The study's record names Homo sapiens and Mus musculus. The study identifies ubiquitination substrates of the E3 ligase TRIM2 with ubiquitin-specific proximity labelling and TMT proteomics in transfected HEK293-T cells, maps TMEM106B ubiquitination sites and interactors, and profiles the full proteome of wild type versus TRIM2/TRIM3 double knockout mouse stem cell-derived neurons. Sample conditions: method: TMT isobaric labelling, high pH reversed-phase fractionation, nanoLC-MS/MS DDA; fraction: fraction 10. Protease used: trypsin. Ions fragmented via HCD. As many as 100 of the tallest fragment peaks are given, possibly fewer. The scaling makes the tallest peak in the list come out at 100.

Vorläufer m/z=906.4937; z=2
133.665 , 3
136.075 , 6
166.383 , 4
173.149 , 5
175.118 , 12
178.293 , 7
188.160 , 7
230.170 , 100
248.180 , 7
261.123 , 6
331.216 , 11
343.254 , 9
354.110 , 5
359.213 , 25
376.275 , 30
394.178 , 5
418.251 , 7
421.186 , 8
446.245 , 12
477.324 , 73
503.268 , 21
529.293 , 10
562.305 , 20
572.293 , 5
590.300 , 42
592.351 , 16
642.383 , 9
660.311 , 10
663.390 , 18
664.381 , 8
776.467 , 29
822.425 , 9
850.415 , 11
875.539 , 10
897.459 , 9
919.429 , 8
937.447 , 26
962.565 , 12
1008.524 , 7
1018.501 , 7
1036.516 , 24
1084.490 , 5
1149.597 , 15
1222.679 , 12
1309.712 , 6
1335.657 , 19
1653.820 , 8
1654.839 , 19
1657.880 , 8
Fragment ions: 230.170 [tag ion], 477.324 [y2+], 590.300 [b4+], 376.275 [y1+], 776.467 [y5+], 937.447 [b7+], 359.213 [b1+], 1036.516 [b8+], 503.268 [b3+], 562.305 [a4+], 1335.657 [b11+], 663.390 [y4+], 592.351 [y3+], 1149.597 [b9+], 1222.679 [y9+], 446.245 [b2+], 962.565 [y7+], 331.216 [a1+], 850.415 [b6+], 875.539 [y6+], 822.425 [a6+], 919.429 [b7-H2O+], 1008.524 [a8+], 418.251 [a2+], 1018.501 [b8-H2O+], 261.123 [PY internal], 1309.712 [y10+], 136.075 [immonium Y], 572.293 [b4-H2O+]
Interpretation: [TMT6plex]-ESGSPYSVLADTK[TMT6plex] 99%
Modified residues: a TMT 6/10/11-plex tag on the N-terminus and a TMT 6/10/11-plex tag on K13; Chemical formula: C74[13C]8H132N16[15N]2O27; Calculated mass: 1810.9718 Da; Intensity explained: 79%; Backbone bonds with an ion: 11 of 12; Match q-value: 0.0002; Measured neutral mass: 1810.973 Da; Stretches of unproven order: P5-Y6